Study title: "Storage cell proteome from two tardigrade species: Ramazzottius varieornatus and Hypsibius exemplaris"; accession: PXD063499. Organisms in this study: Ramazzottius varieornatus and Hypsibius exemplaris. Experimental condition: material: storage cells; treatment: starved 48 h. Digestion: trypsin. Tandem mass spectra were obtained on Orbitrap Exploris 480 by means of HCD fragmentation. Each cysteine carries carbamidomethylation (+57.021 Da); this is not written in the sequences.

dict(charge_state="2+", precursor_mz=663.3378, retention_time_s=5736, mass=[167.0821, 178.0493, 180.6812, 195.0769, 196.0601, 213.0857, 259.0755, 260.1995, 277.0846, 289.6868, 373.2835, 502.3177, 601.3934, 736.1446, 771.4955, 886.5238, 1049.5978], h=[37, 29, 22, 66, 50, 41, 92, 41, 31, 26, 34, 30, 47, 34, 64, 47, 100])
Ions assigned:
m/z 260.20: y2
m/z 373.28: y3
m/z 502.32: y4
m/z 601.39: y5
m/z 771.50: y7
m/z 886.52: y8
m/z 1049.60: y9
m/z 277.08: b2
m/z 213.09: b2-CH4SO
m/z 259.08: b2-H2O
Putative IDs:
* EM(+15.99)YDGIVELIK	99%
Monoisotopic mass: 1324.6585 Da | Precursor mass error: +2.0 ppm | Matched intensity: 67% | Bonds covered: 7 of 10 | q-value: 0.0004